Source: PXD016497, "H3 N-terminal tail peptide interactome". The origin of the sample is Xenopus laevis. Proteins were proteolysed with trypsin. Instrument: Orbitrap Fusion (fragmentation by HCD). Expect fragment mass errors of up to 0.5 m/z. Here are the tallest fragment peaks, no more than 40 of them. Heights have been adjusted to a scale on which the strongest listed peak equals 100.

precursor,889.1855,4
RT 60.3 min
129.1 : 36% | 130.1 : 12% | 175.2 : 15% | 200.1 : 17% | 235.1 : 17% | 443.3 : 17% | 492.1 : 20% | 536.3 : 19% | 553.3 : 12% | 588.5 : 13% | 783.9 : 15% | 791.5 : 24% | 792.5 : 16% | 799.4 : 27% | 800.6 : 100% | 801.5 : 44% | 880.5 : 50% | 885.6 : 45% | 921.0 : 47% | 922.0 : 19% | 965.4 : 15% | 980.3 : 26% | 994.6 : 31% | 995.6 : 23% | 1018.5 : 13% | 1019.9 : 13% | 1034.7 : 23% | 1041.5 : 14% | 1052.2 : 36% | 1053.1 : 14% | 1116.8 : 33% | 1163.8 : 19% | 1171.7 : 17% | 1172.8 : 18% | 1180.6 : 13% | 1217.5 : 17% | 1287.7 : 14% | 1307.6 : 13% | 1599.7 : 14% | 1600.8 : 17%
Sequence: AMPHVPSASGSTAQEDFAGLPVGENLKTENTIER
Assignment confidence: good
Alternatives: n/a
Mods: none; Elemental formula: C151H241N43O54S; Monoisotopic mass: 3552.7155 Da; Explained intensity: 48%; Bonds covered: 11 of 33; Precursor neutral mass: 3552.713 Da; Order taken from the database: A1-V5, P6-A8, S9-A13, G19-L20, P21-E24, N25-E33
Peak annotations:
129.1 : 36% "?" | 130.1 : 12% "?" | 175.2 : 15% "y1" | 200.1 : 17% "?" | 235.1 : 17% "?" | 443.3 : 17% "?" | 492.1 : 20% "?" | 536.3 : 19% "b5" | 553.3 : 12% "?" | 588.5 : 13% "?" | 783.9 : 15% "b16^2" | 791.5 : 24% "b8" | 792.5 : 16% "b8 M+1" | 799.4 : 27% "?" | 800.6 : 100% "y14^2" | 801.5 : 44% "?" | 880.5 : 50% "?" | 885.6 : 45% "y16^2" | 921.0 : 47% "y17^2" | 922.0 : 19% "?" | 965.4 : 15% "?" | 980.3 : 26% "?" | 994.6 : 31% "y18^2" | 995.6 : 23% "?" | 1018.5 : 13% "?" | 1019.9 : 13% "?" | 1034.7 : 23% "?" | 1041.5 : 14% "?" | 1052.2 : 36% "y19^2" | 1053.1 : 14% "?" | 1116.8 : 33% "y20^2" | 1163.8 : 19% "?" | 1171.7 : 17% "y21-H2O^2" | 1172.8 : 18% "?" | 1180.6 : 13% "y21^2" | 1217.5 : 17% "y10" | 1287.7 : 14% "?" | 1307.6 : 13% "?" | 1599.7 : 14% "y14" | 1600.8 : 17% "y14 M+1"